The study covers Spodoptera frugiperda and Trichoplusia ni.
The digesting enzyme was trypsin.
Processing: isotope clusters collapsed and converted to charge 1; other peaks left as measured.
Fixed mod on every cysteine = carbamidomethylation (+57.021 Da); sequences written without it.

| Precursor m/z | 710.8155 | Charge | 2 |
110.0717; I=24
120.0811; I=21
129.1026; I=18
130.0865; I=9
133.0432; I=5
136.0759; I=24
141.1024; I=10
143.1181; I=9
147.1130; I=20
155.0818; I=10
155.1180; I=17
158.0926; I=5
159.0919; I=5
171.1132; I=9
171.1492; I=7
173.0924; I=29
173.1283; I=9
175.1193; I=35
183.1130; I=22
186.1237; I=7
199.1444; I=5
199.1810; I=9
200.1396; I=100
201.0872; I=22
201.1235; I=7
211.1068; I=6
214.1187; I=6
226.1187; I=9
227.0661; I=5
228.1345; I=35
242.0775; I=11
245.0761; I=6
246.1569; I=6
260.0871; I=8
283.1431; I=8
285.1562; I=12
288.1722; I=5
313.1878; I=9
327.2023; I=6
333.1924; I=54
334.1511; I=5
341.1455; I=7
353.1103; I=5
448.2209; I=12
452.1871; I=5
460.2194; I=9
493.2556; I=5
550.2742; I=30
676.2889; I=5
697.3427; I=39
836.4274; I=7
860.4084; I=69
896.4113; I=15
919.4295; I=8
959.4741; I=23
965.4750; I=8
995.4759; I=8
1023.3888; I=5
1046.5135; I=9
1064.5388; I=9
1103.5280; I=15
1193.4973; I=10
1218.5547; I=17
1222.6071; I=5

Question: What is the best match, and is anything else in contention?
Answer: NIGLDSDEEN[+0.9840]WK
Chance of being right: 0.99

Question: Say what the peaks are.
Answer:
129.1026 y1-H2O
130.0865 y1-NH3
147.1130 y1
159.0919 immonium W
200.1396 a2
211.1068 b2-NH3
228.1345 b2
285.1562 b3
333.1924 y2
448.2209 y3
1023.3888 y8
1193.4973 y10